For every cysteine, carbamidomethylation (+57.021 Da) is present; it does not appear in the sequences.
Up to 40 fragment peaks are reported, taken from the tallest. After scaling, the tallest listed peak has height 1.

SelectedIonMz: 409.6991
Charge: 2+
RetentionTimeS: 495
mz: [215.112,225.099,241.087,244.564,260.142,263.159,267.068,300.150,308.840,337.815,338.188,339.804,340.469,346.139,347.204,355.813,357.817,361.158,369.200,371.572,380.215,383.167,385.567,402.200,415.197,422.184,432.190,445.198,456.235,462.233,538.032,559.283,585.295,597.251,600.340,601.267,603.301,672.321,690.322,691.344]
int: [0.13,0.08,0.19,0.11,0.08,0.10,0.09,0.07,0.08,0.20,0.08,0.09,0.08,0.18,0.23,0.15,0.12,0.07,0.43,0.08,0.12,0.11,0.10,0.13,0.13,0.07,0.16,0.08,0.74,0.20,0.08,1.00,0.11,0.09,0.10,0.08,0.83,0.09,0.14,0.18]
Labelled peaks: y2-NH3+ = 215.112, b3-NH3+ = 346.139, y3+ = 369.200, b4-H2O+ = 432.190, y4+ = 456.235, y5-H2O+ = 585.295, y5+ = 603.301, y6-H2O+ = 672.321, y6+ = 690.322
Sequences that fit:
  QSFSHGR | firm, 99%
Modifications: none; Molecular formula: C34H51N13O11; Theoretical neutral mass: 817.3831 Da; Precursor error: +0.7 ppm; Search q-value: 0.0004; From protein: Translation initiation factor IF-2 (infB, Q9AC25); Protein's organism: Caulobacter vibrioides; Neutral mass: 817.384 Da

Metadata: Organism(s): Caulobacter vibrioides NA1000. Sample conditions: strain: NA1000; material: whole cells. Digested with trypsin. Instrument: timsTOF Pro.